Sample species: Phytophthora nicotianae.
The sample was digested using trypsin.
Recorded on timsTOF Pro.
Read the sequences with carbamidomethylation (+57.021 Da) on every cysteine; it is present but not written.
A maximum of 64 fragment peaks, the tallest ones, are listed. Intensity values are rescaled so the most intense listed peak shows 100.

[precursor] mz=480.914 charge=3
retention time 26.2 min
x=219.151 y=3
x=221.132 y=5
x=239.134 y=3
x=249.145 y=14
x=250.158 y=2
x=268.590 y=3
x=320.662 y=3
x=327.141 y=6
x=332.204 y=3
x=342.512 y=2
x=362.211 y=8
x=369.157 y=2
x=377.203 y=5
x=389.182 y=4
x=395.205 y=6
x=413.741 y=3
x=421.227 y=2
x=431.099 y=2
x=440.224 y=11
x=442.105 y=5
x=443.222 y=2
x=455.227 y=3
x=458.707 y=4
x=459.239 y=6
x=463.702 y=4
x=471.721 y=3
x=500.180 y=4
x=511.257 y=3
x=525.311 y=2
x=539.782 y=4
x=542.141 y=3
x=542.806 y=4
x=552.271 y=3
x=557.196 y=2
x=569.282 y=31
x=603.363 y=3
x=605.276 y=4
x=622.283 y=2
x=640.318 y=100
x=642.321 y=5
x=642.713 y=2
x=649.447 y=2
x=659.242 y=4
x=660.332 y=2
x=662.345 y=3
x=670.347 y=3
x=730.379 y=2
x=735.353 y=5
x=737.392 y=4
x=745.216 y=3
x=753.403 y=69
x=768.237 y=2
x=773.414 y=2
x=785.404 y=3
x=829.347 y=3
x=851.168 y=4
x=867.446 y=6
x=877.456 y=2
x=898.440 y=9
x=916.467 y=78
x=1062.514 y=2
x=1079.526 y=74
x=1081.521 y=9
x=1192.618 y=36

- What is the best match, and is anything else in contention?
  {"TFIYYLAEQHR": 0.99}

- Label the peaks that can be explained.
  640.318 y5 | 916.467 y7 | 1079.526 y8 | 753.403 y6 | 1192.618 y9 | 569.282 y4 | 362.211 b3 | 221.132 a2 | 377.203 y6++ | 670.347 y10++ | 320.662 y5++ | 511.257 internal-YYLA | 1062.514 y8-NH3

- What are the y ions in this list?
  y4, y5, y6, y7, y8, y9 and y10.

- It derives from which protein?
  Serine carboxypeptidase S28 (L915_19206, W2FTB1), residues 121 to 131; it is shared, with other genes numbering 2.